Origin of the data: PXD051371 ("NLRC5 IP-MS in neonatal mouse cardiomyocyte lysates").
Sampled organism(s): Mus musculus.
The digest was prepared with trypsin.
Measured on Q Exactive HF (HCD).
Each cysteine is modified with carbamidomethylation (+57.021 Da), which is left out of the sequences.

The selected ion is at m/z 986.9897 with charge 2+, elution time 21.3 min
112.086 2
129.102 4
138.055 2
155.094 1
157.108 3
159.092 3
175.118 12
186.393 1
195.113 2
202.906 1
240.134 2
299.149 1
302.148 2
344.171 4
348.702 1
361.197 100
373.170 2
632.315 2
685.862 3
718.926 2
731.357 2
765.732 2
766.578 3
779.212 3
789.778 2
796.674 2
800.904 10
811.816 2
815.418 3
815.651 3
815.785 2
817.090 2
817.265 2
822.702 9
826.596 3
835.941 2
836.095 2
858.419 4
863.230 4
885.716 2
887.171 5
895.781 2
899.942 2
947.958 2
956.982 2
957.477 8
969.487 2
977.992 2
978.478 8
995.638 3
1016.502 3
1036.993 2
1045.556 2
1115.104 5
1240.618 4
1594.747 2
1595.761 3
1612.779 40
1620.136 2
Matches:
1. KEDTEKERPVEVGDWR: 0.99
Calculated mass: 1971.9650 Da
Error: -0.1 ppm
Intensity explained: 68%
Protein match: Troponin I, slow skeletal muscle (Tnni1, Q9WUZ5)
Order not fixed by the main ion series: K1-E2, T4-E5, E7-R8, P9-E11, V12-D14
What each peak is:
112.086  Imm-R-NH3
157.108  y1-H2O
159.092  Imm-W
175.118  y1
240.134  b2-H2O
344.171  y2-NH3
361.197  y2
373.170  b3
632.315  y5
685.862  y11++
731.357  b6
800.904  y13++
858.419  y14++
957.477  y8
977.992  parent-H2O++
978.478  parent-NH3++
1016.502  b8
1595.761  b14-NH3
1612.779  b14